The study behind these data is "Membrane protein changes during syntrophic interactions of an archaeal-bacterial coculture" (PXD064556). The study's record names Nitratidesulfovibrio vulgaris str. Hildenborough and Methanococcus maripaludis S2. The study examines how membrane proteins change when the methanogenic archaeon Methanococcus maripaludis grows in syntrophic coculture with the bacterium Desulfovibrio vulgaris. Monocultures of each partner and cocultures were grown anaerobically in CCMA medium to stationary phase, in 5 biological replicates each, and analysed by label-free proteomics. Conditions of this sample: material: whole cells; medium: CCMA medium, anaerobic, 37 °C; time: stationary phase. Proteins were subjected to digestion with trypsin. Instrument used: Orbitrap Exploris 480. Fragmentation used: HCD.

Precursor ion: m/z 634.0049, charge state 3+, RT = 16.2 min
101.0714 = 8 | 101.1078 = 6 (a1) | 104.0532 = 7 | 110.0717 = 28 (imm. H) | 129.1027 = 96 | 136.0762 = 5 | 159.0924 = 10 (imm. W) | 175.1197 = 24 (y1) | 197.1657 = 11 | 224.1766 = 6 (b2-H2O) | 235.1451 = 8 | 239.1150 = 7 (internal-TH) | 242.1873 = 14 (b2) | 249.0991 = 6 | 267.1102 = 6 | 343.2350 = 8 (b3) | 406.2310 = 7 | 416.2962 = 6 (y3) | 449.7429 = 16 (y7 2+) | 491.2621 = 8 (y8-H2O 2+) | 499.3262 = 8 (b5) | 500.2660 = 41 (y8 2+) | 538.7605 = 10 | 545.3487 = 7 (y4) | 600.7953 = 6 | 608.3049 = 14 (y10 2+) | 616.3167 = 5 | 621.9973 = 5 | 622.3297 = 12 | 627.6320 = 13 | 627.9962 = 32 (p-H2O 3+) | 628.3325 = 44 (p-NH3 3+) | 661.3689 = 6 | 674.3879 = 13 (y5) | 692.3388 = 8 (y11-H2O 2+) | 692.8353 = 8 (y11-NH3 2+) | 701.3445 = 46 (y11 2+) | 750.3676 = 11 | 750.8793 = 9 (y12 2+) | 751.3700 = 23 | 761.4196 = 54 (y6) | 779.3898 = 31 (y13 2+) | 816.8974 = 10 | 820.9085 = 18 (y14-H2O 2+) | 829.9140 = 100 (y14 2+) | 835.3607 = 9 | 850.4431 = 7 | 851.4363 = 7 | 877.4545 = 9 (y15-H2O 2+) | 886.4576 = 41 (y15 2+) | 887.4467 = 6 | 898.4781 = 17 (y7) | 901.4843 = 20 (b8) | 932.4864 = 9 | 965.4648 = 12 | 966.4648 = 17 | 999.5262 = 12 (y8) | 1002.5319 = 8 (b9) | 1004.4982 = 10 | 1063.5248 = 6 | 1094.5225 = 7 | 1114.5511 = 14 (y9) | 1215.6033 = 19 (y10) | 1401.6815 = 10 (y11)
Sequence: KLTGVWTDTHSEELKR, 0.99
PTMs: none; Elemental formula: C83H134N24O27; Monoisotopic mass: 1898.9850 Da; Protein: Translation initiation factor 2 subunit gamma (eif2g, Q6LXY6); Protein positions: 27-42; Species: Methanococcus maripaludis; Order not fixed by the main ion series: L14-K15